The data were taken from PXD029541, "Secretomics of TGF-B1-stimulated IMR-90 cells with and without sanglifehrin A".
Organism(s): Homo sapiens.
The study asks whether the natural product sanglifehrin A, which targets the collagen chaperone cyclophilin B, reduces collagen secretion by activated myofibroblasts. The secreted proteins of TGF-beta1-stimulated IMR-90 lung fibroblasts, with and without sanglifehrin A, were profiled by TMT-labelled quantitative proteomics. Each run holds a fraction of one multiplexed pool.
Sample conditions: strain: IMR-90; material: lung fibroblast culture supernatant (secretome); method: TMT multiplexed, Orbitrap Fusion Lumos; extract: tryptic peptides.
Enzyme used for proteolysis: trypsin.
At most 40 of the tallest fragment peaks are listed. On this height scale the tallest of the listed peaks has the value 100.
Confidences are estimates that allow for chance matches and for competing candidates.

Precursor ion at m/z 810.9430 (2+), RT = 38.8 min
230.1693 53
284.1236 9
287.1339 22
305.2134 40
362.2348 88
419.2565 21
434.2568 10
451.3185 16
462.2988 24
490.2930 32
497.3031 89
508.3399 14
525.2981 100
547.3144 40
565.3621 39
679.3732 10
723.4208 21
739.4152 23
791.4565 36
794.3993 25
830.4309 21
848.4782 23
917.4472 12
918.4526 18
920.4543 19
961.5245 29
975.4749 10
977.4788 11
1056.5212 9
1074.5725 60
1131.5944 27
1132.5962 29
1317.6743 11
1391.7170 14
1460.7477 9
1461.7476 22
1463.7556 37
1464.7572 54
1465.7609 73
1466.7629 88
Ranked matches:
#1 (tmtpro)-GGAGP(ox)P(ox)GPEGGK(tmtpro) (prob. 0.90)
Chemical formula: C57[13C]14H115N15[15N]4O23
Theoretical neutral mass: 1619.8764 Da
Precursor error: -3.1 ppm
Bonds covered: 10 of 11
Species: Homo sapiens
Neutral mass: 1619.871 Da
Residues the ladder does not order: P8-E9
Assigned peaks: 451.3185: y1, 508.3399: y2, 565.3621: y3, 791.4565: y5, 848.4782: y6, 961.5245: y7, 1074.5725: y8, 1131.5944: y9, 362.2348: b1, 419.2565: b2, 490.2930: b3, 547.3144: b4, 830.4309: b7, 1056.5212: b9, 462.2988: a3, 284.1236: internal GP(ox)P(ox), 305.2134: cleaved tag, 1132.5962: y9 isotope